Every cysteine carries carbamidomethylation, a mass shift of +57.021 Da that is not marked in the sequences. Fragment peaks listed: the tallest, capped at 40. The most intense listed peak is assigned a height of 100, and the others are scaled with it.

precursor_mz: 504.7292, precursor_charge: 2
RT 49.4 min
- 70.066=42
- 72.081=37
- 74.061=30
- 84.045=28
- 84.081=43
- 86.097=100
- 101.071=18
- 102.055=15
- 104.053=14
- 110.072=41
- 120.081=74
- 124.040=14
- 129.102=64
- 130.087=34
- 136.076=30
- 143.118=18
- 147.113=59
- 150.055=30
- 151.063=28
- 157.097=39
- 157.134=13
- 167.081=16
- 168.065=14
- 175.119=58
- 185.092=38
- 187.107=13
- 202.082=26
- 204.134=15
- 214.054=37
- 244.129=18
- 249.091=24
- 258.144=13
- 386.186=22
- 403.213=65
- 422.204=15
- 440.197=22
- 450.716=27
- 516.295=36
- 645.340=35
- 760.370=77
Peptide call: TM[Oxidation]DELPMR, near certain, 99%
Modified residues: oxidation on M2
Elemental formula: C40H69N11O15S2
Source protein: Pescadillo homolog (lpd-7, Q95Y89)
Protein positions: 443-450
Species: Caenorhabditis elegans
Order taken from the database: T1-M2, P6-M7
Peaks accounted for: y_1 (175.119), y_3 (403.213), y_4 (516.295), y_5 (645.340), y_6 (760.370), b_2 (249.091), y_3-NH3 (386.186), b_2-CH4SO (185.092), a_1 (74.061), immonium P (70.066), immonium E-H2O (84.045), immonium L/I (86.097), immonium E (102.055), immonium M (104.053)

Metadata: The study's record names Caenorhabditis elegans and Homo sapiens. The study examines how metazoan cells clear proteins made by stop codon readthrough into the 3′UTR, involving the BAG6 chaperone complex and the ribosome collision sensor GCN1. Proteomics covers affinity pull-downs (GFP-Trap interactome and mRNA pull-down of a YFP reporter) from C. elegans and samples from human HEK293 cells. Digestion protease: trypsin. The fragmentation method was HCD, and the measurements were made on Q Exactive HF.